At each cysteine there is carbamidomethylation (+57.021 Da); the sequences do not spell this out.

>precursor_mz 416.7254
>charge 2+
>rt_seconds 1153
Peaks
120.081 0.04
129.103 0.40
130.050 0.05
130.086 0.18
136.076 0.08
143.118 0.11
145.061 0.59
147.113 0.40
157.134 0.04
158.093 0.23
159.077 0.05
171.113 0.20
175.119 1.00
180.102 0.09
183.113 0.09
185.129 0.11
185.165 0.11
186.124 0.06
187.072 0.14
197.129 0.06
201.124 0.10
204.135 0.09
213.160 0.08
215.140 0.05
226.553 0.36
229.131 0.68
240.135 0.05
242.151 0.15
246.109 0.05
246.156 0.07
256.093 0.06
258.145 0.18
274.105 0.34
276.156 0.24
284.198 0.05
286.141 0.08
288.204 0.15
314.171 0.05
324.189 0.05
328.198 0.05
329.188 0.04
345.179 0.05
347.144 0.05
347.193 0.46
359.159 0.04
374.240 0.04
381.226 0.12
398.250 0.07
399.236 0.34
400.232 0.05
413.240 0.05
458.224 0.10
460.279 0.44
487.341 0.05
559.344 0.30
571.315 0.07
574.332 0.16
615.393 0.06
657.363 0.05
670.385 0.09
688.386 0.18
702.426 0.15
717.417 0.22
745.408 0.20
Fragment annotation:
- y1, 147.113
- y2, 276.156
- y3, 347.193
- y4, 460.279
- y5, 559.344
- y6, 688.386
- y7, 745.408
- b2, 145.061
- b3, 274.105
- y1-H2O, 129.103
- y1-NH3, 130.086
- y2-H2O, 258.145
- y3-H2O, 329.188
- y6-H2O, 670.385
- b3-H2O, 256.093
- a3, 246.109
- VLA internal, 284.198
- GEV internal, 286.141
- LAE internal, 314.171
- EVLA internal, 413.240
Best candidate: SGEVLAEK [0.99]
PTMs: none | Chemical formula: C35H61N9O14 | Matched intensity: 42% | Bond coverage: 7 of 7 | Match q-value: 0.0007 | Organism: Fervidobacterium pennivorans | Stretches of unproven order: none

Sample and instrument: The sample was taken from Fervidobacterium pennivorans DSM 9078. Sample details: strain: DSM 9078; genome: CP003260. The protein sample was treated with trypsin for digestion. Instrument of acquisition: Orbitrap Exploris 480.